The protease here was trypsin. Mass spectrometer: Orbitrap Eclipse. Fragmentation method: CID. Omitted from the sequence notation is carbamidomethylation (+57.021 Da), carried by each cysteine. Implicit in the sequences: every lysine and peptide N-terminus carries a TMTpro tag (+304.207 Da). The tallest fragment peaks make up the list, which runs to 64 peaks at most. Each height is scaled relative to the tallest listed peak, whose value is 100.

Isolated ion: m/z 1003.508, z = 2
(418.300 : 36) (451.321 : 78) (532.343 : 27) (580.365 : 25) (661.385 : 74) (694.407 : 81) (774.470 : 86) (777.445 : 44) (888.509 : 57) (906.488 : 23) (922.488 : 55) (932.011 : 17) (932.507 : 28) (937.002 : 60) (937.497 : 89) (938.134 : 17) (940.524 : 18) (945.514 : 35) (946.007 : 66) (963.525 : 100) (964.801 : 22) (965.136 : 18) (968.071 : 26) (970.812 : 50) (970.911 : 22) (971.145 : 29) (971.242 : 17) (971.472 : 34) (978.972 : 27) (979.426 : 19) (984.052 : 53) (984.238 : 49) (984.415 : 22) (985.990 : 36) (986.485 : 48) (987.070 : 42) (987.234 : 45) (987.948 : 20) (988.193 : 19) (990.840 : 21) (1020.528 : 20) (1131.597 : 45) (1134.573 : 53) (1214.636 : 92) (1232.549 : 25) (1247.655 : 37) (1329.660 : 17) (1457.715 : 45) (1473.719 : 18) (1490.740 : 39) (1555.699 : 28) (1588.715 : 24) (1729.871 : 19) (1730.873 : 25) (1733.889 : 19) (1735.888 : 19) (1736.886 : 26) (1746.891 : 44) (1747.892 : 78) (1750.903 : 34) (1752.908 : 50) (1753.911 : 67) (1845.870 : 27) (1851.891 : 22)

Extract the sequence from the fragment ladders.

For the precursor at m/z 1003.508 in charge state 2+, the neutral mass is 2005.001 Da.

y-ion series, C-terminus onward, starting at 19.018 (water plus a proton):
y1 451.321: +432.303 = K(+304.21)
y2 580.365: +129.044 = E
y3 694.407: +114.042 = N
y(n) 1232.549: +538.142 = a gap, left open
y(n) 1588.715: +356.166 = a gap, left open
Last y -> MH+ (whole peptide): 417.29 = L/I with the terminal +304.21

The b ions, taken from the N-terminus, build up from a proton (1.007):
b1 418.300: +417.293 = L/I with the terminal +304.21
b2 532.343: +114.043 = N
b3 661.385: +129.042 = E
b4 774.470: +113.085 = L/I
b5 888.509: +114.039 = N
b7 1131.597: +243.088 = possibly D + Q, or E + N, or G + W
b(n) 1555.699: +424.102 = a gap, left open
From the final b ion to the whole peptide (MH+ minus water): 432.30 = K(+304.21)

Joining the ladders at b 1131.597 and y 694.407: 181.01 = T(+79.97)

Reading, N- to C-terminus: LNELN<243.088>T(ph)NEK (unresolved stretches are given as masses). L stands for leucine or isoleucine, which have the same mass.

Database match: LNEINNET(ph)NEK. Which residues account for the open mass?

Gap 243.088 -> NE (243.086)
The whole peptide comes to 2005.001 Da, against 2005.001 measured.

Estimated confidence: confident, 99%
Interpreted peaks: y1 (451.321), y2 (580.365), y3 (694.407), y7 (1232.549), y10 (1588.715), b1 (418.300), b2 (532.343), b3 (661.385), b4 (774.470), b5 (888.509), b7 (1131.597), b10 (1555.699), y4-H3PO4 (777.445), y5-H3PO4 (906.488), y6-H3PO4 (1020.528), y7-H3PO4 (1134.573), y8-H3PO4 (1247.655), y10-H3PO4 (1490.740), b8-H3PO4 (1214.636), b10-H3PO4 (1457.715)